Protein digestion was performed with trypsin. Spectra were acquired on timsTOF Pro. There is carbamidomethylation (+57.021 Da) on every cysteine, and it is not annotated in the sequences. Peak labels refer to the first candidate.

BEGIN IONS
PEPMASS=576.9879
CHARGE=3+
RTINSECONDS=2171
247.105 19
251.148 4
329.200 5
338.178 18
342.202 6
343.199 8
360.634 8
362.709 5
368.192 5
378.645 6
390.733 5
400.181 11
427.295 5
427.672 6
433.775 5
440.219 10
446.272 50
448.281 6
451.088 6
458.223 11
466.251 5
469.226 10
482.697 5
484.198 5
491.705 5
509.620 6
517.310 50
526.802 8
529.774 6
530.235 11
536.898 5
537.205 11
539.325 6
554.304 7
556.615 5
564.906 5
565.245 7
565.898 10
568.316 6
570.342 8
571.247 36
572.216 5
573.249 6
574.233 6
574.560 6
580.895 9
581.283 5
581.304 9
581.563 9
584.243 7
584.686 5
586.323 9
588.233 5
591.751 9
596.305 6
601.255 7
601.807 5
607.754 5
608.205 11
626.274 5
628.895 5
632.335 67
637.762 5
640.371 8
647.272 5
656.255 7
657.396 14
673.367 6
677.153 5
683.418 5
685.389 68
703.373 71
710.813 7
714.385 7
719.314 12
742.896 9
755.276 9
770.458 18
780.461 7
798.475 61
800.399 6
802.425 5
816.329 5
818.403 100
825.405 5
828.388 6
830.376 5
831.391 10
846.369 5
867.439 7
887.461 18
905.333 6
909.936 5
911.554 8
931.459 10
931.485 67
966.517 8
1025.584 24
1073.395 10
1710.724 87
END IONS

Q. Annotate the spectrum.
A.
m/z 342.202: int ILD
m/z 343.199: b3
m/z 390.733: b8-H2O^2+
m/z 446.272: y4
m/z 466.251: y9^2+
m/z 517.310: y5
m/z 554.304: b6-H2O
m/z 632.335: y6
m/z 657.396: a7
m/z 685.389: b7
m/z 703.373: y7
m/z 742.896: y15-NH3^2+
m/z 780.461: b8-H2O
m/z 798.475: b8
m/z 800.399: y8-H2O
m/z 818.403: y8
m/z 911.554: b9
m/z 931.485: y9

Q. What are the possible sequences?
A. VKDGATLILDADAGTLR
Confidence: near certain, 99%

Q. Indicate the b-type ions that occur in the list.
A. b3, b7, b8 and b9.